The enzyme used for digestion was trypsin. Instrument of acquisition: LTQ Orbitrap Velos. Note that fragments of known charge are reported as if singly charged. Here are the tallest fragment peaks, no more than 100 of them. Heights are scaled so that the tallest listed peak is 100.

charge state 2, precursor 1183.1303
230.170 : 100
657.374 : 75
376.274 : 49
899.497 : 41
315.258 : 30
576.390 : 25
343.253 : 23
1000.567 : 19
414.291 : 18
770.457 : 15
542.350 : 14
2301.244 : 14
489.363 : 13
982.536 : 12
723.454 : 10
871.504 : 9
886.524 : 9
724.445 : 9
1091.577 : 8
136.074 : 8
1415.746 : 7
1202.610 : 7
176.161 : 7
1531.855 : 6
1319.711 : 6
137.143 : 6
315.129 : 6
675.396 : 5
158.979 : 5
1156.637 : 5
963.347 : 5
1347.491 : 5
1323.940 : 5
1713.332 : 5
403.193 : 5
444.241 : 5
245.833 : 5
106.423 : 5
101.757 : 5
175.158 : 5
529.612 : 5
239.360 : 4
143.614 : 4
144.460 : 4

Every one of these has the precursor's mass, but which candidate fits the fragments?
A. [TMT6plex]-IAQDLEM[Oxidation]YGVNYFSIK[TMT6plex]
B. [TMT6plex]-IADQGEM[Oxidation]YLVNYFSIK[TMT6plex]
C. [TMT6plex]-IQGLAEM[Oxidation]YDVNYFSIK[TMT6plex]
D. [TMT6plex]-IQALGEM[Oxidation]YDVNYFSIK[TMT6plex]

A
Matched b and y ion counts: 14 for A, 9 for B, 7 for C and 8 for D.

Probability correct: 99%
Fragment ions: immonium Y (136.074), whole tag (230.170), internal AQD (315.129), a1 (315.258), b1 (343.253), y1 (376.274), b2 (414.291), y2 (489.363), b3 (542.350), y3 (576.390), b4 (657.374), y4 (723.454), b5 (770.457), a6 (871.504), y5 (886.524), b6 (899.497), b7-64 (982.536), y6 (1000.567), y8 (1156.637), y9 (1319.711)